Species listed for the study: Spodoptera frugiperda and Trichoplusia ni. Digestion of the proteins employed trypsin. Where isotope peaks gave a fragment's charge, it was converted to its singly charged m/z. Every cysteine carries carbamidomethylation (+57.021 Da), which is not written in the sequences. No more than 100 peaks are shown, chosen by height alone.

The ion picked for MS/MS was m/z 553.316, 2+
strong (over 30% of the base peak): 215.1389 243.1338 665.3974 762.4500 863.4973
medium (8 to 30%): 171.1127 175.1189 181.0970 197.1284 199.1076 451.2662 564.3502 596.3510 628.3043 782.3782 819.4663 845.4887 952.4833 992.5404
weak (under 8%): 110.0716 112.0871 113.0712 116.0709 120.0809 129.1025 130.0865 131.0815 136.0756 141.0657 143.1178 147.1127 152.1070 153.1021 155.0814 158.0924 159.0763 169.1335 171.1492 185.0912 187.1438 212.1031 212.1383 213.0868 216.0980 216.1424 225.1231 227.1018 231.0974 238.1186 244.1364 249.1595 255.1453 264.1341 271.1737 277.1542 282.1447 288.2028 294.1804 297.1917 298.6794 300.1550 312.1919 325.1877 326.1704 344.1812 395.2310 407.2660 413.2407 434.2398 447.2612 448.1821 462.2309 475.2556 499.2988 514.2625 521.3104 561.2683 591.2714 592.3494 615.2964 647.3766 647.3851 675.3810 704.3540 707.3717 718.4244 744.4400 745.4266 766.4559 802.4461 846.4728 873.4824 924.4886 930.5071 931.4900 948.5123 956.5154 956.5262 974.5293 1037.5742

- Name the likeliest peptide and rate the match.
  LETPTIYLR
Estimated confidence: confident
Alternative assignments: none in contention

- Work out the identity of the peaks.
  112.0871 imm(R-NH3), 136.0756 imm(Y), 158.0924 y1-NH3, 171.1127 TP-CO internal, 175.1189 y1, 181.0970 TP-H2O internal, 199.1076 TP internal, 213.0868 ET-H2O internal, 215.1389 a2, 216.1424 a2 M+1, 225.1231 b2-H2O, 231.0974 ET internal, 243.1338 b2, 244.1364 b2 M+1, 249.1595 IY-CO internal, 271.1737 y2-NH3, 277.1542 IY internal, 282.1447 TPT-H2O internal, 288.2028 y2, 294.1804 PTI-H2O internal, 300.1550 TPT internal, 312.1919 PTI internal, 326.1704 b3-H2O, 344.1812 b3, 413.2407 TPTI internal, 434.2398 y3-NH3, 451.2662 y3, 475.2556 PTIY internal, 564.3502 y4, 647.3851 y5-H2O, 665.3974 y5, 744.4400 y6-H2O, 745.4266 y6-NH3, 762.4500 y6, 845.4887 y7-H2O, 846.4728 y7-NH3, 863.4973 y7, 974.5293 y8-H2O, 992.5404 y8